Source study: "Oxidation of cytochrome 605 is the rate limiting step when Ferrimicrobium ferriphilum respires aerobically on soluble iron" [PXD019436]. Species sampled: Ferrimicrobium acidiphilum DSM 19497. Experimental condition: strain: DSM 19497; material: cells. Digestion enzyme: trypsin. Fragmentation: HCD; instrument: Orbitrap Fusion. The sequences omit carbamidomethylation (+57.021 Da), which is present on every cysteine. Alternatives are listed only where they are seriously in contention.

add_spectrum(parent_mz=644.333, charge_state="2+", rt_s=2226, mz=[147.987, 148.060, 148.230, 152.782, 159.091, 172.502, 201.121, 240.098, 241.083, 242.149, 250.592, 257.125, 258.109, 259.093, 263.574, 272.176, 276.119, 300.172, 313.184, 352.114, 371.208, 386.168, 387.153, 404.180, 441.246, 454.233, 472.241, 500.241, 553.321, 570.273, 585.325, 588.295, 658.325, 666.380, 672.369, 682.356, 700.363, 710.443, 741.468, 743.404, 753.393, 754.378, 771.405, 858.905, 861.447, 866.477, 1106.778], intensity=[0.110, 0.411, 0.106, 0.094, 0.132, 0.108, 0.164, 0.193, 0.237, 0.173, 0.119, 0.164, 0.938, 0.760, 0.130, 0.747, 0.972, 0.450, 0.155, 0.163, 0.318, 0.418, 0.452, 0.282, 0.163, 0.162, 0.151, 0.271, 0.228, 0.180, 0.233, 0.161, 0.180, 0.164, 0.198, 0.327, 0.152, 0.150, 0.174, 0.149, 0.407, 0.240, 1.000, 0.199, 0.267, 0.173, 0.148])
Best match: WIAESIALQQE - 99%
Chemical formula: C58H90N14O19
Intensity explained: 69%
Bond coverage: 8 of 10
Precursor neutral mass: 1286.651 Da
Cleavage: one end was not made by the enzyme
Identified fragments:
148.060 y1
276.119 y2
404.180 y3
588.295 y5
300.172 b2
371.208 b3
500.241 b4
700.363 b6
771.405 b7
258.109 y2-H2O
259.093 y2-NH3
386.168 y3-H2O
387.153 y3-NH3
682.356 b6-H2O
753.393 b7-H2O
866.477 b8-H2O
272.176 a2
672.369 a6
743.404 a7
242.149 int LQ
257.125 int QQ
441.246 int ALQQ
159.091 immonium W